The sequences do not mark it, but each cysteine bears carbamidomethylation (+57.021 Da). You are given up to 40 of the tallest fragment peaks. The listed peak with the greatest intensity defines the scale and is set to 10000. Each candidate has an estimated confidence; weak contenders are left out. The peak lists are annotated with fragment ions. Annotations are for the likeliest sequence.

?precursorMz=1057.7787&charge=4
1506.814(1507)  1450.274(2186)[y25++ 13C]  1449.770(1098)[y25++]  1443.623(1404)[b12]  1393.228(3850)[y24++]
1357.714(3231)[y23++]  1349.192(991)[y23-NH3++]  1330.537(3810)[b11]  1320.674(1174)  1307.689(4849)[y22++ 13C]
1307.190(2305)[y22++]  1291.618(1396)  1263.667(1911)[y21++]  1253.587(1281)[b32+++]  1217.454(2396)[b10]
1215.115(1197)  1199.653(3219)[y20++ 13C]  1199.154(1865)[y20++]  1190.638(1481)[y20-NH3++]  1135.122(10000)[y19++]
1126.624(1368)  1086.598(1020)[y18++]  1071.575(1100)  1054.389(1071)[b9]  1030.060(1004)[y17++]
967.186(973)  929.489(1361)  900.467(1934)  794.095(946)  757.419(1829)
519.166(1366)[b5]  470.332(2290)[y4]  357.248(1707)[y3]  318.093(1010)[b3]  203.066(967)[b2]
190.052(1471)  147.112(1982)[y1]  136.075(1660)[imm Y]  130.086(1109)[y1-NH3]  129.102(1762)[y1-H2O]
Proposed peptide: SDDNSYDEKYLIATSEQPIAALHRDEWLRPEDLPIK - 90%
Error: +2.3 ppm; Share of listed intensity explained: 79%; Bonds covered: 17 of 35; Observed mass: 4227.086 Da; Residues the ladder does not order: S1-D2, N4-S5, Y6-K9, A20-D32, P34-I35

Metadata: Biological source: Homo sapiens. Experimental condition: clinical group: histologically normal; time: fetal; material: testis; extract: basic reversed-phase peptide fractionation; method: basic reversed-phase fractionation, LTQ Orbitrap Elite; fraction: 10. The proteins were cleaved with trypsin. Dissociation method: HCD.